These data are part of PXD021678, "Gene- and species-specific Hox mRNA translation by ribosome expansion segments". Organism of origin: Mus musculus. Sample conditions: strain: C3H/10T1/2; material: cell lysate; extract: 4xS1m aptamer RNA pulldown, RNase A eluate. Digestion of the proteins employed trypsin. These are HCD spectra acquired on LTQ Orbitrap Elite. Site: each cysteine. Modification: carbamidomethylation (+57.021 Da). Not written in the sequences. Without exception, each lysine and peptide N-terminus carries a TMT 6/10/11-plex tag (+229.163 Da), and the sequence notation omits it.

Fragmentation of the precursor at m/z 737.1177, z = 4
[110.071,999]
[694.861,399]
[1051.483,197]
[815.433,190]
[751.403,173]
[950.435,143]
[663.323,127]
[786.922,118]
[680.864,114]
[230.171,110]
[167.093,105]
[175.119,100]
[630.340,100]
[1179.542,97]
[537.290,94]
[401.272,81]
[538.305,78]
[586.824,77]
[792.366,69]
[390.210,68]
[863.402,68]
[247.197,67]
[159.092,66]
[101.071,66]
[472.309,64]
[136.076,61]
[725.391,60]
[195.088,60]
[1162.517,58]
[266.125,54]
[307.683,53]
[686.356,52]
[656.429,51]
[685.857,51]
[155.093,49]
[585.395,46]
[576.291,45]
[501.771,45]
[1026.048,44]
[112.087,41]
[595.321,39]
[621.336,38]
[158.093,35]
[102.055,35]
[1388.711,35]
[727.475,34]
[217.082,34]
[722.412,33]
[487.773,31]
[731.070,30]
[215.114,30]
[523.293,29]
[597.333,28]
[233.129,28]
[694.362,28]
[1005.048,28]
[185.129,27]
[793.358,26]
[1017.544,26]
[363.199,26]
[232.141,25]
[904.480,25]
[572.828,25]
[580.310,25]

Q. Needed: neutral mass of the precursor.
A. By the relation M = (m/z − 1.00728) × 4, M is 2944.442 Da.

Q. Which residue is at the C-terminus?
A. Arginine (R)

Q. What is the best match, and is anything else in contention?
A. NNRQPYAVSELAGHQTSAESWGTGR
Chance of being right: 0.99

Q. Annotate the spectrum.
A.
110.071  imm H
694.861  b10^2
1051.483  y10
815.433  b13^2
751.403  b11^2
950.435  y9
663.323  y6
786.922  b12^2
230.171  tag ion
167.093  int(GH-28)
175.119  y1
630.340  b9^2
1179.542  y11
537.290  b7^2
586.824  b8^2
792.366  y7
390.210  y4
863.402  y8
159.092  imm W
101.071  imm Q
136.076  imm Y
725.391  b4-17
195.088  int(GH)
1162.517  y11-17
266.125  int(HQ)
307.683  b3^2
686.356  b10-18^2 13C
685.857  b10-18^2
576.291  y5
501.771  b6^2
112.087  imm R-17
621.336  b9-18^2
158.093  y1-17
102.055  imm E
1388.711  b10
217.082  int(SE)
215.114  y2-17
597.333  b3-17
185.129  int(LA)
363.199  b4-17^2
232.141  y2